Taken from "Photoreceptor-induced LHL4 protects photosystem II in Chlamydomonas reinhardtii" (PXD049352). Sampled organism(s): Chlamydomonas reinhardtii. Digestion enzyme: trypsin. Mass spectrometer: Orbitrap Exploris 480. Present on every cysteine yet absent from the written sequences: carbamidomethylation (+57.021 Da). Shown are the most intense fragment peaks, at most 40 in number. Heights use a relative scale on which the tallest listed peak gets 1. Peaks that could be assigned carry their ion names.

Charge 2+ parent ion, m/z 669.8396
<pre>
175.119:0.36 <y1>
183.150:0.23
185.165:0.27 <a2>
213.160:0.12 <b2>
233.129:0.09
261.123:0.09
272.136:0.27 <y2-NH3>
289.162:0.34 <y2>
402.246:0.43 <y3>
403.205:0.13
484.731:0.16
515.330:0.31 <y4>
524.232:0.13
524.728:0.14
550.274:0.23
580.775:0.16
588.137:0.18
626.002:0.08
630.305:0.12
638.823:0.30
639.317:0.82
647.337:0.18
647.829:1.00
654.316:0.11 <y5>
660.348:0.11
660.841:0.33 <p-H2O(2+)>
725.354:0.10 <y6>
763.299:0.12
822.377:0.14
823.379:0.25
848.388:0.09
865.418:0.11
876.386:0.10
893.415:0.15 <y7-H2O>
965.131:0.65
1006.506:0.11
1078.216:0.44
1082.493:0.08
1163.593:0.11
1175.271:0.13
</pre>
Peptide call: VLNTWADIINR with an aluminium ion in place of three protons (+23.958 Da) (unlocalised) [0.90]
Source protein: Photosystem II protein D1 (psbA, P07753)
Precursor neutral mass: 1337.665 Da